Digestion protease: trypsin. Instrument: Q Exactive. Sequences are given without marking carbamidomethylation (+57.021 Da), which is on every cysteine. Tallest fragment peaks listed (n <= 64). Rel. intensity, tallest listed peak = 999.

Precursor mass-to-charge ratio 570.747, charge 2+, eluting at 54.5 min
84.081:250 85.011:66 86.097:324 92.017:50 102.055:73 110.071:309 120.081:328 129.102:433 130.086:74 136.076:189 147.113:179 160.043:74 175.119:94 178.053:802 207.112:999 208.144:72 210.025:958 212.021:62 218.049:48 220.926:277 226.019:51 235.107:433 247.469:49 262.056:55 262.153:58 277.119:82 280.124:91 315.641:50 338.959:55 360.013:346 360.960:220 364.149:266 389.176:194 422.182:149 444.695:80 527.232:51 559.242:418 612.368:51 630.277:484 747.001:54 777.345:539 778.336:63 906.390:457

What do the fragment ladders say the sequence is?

The uncharged mass of the precursor at m/z 570.747 (2+) is 1139.479 Da.

From the C-terminus, the y series, with water plus one proton (19.018) as its origin:
y1 175.119: +156.101 = R
y2 262.153: +87.034 = S
y3 422.182: +160.029 = C(+57.02)
y4 559.242: +137.060 = H
y5 630.277: +71.035 = A
y6 777.345: +147.068 = F
y7 906.390: +129.045 = E
What is left from the last y ion to MH+: 234.10 = a gap that fits A + Y, or F + S, or H + P (order open)

From the N-terminus, the b series, with one proton (1.007) as its origin:
b2 235.107: +234.100 = a gap that fits A + Y, or F + S, or H + P (order open)
b3 364.149: +129.042 = E

Result: [234.100]EFAHCSR, incomplete where a mass is shown.

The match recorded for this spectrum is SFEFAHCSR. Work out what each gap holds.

Gap 234.100 -> SF (234.100)
Peptide mass: 1139.482 Da (calculated).

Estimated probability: 99%
Peak annotations:
m/z 175.12: y1
m/z 262.15: y2
m/z 422.18: y3
m/z 559.24: y4
m/z 280.12: y4++
m/z 630.28: y5
m/z 315.64: y5++
m/z 777.35: y6
m/z 389.18: y6++
m/z 906.39: y7
m/z 527.23: y8++
m/z 235.11: b2
m/z 364.15: b3
m/z 444.70: y7-H2O++
m/z 207.11: a2
m/z 277.12: int(FE)
m/z 102.06: immonium E
m/z 110.07: immonium H
m/z 120.08: immonium F